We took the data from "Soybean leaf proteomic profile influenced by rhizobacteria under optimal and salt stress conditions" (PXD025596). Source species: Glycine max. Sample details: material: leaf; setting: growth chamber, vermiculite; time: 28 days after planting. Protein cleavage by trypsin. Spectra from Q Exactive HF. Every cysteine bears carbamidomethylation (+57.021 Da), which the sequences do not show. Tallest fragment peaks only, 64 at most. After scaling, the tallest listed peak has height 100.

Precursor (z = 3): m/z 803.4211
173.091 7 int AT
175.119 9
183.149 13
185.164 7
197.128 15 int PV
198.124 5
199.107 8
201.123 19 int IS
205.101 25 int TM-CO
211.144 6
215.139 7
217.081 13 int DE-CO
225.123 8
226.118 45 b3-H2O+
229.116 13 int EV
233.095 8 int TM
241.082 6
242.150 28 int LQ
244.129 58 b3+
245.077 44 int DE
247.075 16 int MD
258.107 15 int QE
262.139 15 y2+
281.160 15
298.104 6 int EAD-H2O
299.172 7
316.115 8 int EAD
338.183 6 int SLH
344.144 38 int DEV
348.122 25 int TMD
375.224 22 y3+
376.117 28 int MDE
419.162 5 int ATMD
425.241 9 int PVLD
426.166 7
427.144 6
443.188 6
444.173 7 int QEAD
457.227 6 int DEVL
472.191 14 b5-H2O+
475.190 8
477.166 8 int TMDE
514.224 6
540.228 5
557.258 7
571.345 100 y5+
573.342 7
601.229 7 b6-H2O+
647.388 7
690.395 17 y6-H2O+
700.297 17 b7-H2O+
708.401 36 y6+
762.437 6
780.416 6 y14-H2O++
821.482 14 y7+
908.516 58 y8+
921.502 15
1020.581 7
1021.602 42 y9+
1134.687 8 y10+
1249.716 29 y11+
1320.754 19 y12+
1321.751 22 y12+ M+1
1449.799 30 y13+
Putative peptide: AATMDEVLQEADIISLHPVLDK, 99%
Modifications: none
Precursor error: +4.6 ppm
Bonds covered: 12 of 21
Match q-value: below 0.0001